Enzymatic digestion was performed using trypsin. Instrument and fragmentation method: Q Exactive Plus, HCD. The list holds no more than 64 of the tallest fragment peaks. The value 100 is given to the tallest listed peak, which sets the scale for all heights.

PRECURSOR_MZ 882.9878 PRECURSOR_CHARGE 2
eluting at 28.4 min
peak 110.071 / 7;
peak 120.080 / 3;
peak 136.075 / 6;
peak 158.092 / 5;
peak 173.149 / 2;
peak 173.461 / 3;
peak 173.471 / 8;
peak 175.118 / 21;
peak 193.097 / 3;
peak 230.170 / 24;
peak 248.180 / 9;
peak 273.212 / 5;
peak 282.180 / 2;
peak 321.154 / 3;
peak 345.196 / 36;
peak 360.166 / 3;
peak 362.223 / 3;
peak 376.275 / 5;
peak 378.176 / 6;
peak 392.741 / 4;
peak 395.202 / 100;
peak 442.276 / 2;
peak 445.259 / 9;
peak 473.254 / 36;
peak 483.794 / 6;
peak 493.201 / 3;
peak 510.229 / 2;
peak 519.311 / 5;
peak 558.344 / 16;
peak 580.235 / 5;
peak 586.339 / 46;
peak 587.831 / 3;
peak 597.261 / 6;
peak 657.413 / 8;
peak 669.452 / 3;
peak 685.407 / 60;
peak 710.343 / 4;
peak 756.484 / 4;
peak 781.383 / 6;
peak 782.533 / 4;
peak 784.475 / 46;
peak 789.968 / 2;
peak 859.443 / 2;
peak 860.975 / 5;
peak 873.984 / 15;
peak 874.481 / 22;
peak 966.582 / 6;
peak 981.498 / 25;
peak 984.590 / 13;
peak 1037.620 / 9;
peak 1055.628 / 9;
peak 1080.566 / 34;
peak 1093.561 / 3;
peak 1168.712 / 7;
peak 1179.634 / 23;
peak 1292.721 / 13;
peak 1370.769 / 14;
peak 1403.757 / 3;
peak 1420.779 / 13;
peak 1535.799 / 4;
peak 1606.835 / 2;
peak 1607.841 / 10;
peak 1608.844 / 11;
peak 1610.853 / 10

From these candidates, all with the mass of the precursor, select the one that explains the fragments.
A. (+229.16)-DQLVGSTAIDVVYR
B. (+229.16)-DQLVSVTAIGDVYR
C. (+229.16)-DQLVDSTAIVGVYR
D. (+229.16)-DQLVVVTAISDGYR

Answer: D, (+229.16)-DQLVVVTAISDGYR. Counting the matched b and y ions gives 9 for A, 9 for B, 9 for C and 20 for D.

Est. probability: 99%
Peak assignments:
Y immonium 136.075
y1-NH3+ 158.092
y1+ 175.118
tag ion 230.170
y2-NH3+ 321.154
b1+ 345.196
y3-NH3+ 378.176
y3+ 395.202
a2+ 445.259
b2+ 473.254
y4-NH3+ 493.201
y4+ 510.229
a3+ 558.344
y5-NH3+ 580.235
b3+ 586.339
y5+ 597.261
a4+ 657.413
b4+ 685.407
y6+ 710.343
a5+ 756.484
y7+ 781.383
b5+ 784.475
precursor-H2O++ 873.984
precursor-NH3++ 874.481
b7-H2O+ 966.582
y9+ 981.498
b7+ 984.590
b8-H2O+ 1037.620
b8+ 1055.628
y10+ 1080.566
b9+ 1168.712
y11+ 1179.634
y12+ 1292.721
b11+ 1370.769
y13-NH3+ 1403.757
y13+ 1420.779